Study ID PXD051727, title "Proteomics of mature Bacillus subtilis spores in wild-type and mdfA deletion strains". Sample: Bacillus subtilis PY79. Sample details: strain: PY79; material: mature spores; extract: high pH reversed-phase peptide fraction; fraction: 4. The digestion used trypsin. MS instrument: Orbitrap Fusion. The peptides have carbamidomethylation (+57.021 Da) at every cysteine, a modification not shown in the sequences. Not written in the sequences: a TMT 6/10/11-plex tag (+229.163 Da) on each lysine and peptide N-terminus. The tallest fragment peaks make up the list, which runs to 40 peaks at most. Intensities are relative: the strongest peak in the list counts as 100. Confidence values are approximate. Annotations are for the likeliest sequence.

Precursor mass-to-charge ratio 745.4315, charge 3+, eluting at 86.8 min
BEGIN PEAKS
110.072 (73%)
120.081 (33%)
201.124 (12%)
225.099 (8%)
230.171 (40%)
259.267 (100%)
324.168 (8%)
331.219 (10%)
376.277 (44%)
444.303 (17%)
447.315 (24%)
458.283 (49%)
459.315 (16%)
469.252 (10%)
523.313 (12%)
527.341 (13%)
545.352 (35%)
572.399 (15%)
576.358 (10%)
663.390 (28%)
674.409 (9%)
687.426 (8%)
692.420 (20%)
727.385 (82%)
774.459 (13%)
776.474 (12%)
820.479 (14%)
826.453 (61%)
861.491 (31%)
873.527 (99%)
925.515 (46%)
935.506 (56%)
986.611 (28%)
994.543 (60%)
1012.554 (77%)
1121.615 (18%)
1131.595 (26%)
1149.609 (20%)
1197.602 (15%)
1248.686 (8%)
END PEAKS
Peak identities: 110.072 = immonium H, 201.124 = internal-LS, 225.099 = internal-SH, 230.171 = whole tag, 324.168 = internal-VSH, 376.277 = y1+, 447.315 = y2+, 458.283 = b2+, 527.341 = a3+, 576.358 = y3+, 663.390 = y4+, 727.385 = b5+, 776.474 = y5+, 826.453 = b6+, 873.527 = y6+, 925.515 = b7+, 986.611 = y7+, 994.543 = b8-H2O+, 1012.554 = b8+, 1121.615 = a9+, 1131.595 = b9-H2O+, 1149.609 = b9+, 1248.686 = b10+
What it could be:
#1 IDPGDVVSHVLPLSEAK - 0.99
Modified residues: only the fixed ones
Chemical formula: C95[13C]8H170N22[15N]2O30
Precursor error: +0.1 ppm
Explained intensity: 67%
Backbone bonds with an ion: 13 of 16
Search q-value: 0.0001
Source protein: Uncharacterized zinc-type alcohol dehydrogenase-like protein AdhB (adhB, O06012)
Taxon: Bacillus subtilis
Residues the ladder does not order: I1-D2, P3-D5